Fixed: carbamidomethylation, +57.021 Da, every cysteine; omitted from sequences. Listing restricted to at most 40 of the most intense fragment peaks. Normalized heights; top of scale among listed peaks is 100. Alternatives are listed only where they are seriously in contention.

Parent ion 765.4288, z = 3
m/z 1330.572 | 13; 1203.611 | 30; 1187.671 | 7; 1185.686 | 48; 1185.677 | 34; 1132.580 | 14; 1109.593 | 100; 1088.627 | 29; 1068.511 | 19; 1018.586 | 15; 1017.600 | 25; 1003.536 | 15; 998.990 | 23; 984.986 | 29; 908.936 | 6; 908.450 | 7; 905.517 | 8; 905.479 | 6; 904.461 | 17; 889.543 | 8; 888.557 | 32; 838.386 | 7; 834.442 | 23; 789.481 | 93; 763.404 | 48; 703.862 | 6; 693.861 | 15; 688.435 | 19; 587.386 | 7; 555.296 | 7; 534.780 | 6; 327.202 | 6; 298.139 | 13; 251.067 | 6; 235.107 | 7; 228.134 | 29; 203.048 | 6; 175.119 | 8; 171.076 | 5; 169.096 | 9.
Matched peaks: b10 at 1109.593; y7 at 789.481; y11 at 1185.686; y8 at 888.557; y10 at 1088.627; int(AVG) at 228.134; y9 at 1017.600; y6 at 688.435; int(EPA) at 298.139; int(PA) at 169.096; y1 at 175.119; b8-18 at 905.517; b10^2 at 555.296; y5 at 587.386; b13^2 at 703.862
Call: ELKREPAVGEPAEVTTTVLVR (high, 90%)
Matched intensity: 54%; Bond coverage: 8 of 20; Protein match: Intercellular adhesion molecule 1 (ICAM1, P05362); Location: 156-176; Organism: Homo sapiens

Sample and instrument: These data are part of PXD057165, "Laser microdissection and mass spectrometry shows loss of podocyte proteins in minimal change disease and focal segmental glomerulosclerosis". Derived from Homo sapiens. The sample: material: kidney glomeruli (laser-microdissected, FFPE biopsy); clinical group: membranous nephropathy. Proteolysis was carried out with trypsin. Acquisition was done on Q Exactive.